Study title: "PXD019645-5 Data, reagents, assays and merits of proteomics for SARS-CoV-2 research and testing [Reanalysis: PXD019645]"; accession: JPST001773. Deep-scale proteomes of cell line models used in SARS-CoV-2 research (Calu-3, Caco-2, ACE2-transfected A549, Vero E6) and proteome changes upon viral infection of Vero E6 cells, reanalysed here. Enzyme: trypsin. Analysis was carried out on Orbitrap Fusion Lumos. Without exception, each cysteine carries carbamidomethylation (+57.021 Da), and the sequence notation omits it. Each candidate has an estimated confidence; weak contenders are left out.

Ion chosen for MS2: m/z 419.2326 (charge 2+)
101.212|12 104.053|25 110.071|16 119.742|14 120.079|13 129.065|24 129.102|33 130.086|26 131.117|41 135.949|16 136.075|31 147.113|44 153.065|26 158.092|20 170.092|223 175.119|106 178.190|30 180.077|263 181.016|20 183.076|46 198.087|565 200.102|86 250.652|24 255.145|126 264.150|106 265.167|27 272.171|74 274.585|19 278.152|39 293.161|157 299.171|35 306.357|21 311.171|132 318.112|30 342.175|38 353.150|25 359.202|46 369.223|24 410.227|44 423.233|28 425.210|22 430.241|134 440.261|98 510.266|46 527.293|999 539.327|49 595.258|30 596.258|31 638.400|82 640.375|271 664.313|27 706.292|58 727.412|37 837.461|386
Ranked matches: {"APAASAPPR": "probable"}
Modifications: none; Elemental formula: C36H60N12O11; Calculated mass: 836.4505 Da; Error: +0.2 ppm; Cleavages seen: 5 of 8; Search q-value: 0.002; Precursor neutral mass: 836.451 Da
Assigned peaks:
175.119,y1
272.171,y2
369.223,y3
440.261,y4
527.293,y5
264.150,y5^2
311.171,b4
158.092,y1-NH3
255.145,y2-NH3
423.233,y4-NH3
510.266,y5-NH3
293.161,b4-H2O
410.227,p-H2O^2
837.461,p